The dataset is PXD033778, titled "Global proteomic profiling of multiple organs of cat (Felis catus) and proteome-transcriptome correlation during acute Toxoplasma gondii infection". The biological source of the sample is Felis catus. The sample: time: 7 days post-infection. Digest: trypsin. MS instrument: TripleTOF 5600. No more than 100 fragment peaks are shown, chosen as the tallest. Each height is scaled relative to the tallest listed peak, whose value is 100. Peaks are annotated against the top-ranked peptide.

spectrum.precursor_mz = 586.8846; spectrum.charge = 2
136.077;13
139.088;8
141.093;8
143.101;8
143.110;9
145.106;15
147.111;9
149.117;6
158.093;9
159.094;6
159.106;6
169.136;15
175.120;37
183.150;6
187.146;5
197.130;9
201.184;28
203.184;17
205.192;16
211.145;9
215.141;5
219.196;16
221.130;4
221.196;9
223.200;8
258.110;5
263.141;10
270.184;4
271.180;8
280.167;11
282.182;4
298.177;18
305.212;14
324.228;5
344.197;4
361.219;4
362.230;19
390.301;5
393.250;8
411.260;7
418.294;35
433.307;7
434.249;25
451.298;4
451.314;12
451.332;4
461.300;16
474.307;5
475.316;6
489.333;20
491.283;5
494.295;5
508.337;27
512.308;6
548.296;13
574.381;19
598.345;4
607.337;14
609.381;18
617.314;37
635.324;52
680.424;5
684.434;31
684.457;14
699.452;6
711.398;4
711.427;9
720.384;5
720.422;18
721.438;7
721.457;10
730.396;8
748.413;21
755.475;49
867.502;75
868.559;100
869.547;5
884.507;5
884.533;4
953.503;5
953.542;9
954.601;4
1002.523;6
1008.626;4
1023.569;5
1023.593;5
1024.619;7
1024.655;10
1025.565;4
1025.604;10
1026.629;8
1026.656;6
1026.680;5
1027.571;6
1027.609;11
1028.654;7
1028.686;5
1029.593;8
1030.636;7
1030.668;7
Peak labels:
755.475,y7
175.120,y1
418.294,b1
684.434,y6
489.333,b2
305.212,intact tag
158.093,y1-NH3
474.307,y4
390.301,a1
344.197,y3-NH3
361.219,y3
Leading candidate: [+304.2054]-LAPLLSVR [98%]
Modified residues: an iTRAQ 8-plex tag on the N-terminus
Monoisotopic mass: 1171.7595 Da
Error: -4.2 ppm
Matched intensity: 17%
Backbone bonds with an ion: 5 of 7
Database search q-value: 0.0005
Protein match: Arsenite-resistance protein 2 (SRRT, A0ABI7W8R1)
Residues: 669-676
Order taken from the database: P3-L4, S6-V7